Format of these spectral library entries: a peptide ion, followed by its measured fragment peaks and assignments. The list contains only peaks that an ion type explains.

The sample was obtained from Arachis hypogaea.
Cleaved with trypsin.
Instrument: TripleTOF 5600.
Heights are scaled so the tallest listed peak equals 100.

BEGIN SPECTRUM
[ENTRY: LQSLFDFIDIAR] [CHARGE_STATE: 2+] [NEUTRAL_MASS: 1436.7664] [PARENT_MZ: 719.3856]
mz                  relative abundance  annotation
-----------------------------------------------------------
1196.64             100.00              y10
849.45              58.82               y7
329.18              53.27               b3
996.52              51.71               y8
359.23              50.73               y3
242.15              44.82               b2
175.12              44.49               y1
311.17              39.94               b3-H2O
734.42              35.92               y6
225.12              34.37               b2-NH3
1109.62             30.08               y9
312.15              28.59               b3-NH3
474.27              28.53               y4
END SPECTRUM
P(correct): 99%